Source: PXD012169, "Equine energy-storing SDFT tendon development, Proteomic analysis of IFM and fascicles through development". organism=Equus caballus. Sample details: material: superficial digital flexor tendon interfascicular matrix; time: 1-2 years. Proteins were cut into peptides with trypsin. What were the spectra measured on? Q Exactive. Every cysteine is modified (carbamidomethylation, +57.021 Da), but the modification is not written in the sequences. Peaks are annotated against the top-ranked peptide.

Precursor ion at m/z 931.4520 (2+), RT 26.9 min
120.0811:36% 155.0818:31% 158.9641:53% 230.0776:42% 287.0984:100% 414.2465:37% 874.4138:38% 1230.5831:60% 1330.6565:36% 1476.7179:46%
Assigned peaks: 414.2465 = y4; 874.4138 = y8; 1230.5831 = y11; 1476.7179 = y13; 230.0776 = b2; 287.0984 = b3; 120.0811 = immonium F
Best candidate: DNGVFVQEVMQNSPAAR - fairly high
Theoretical neutral mass: 1860.8788 Da | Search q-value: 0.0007 | Protein: AHNAK nucleoprotein (AHNAK, A0A3Q2HJF2) | Location: 30-46 | Species: Equus caballus | Precursor neutral mass: 1860.889 Da | Residues the ladder does not order: D1-N2, F5-V6, Q7-V9, M10-S13, P14-R17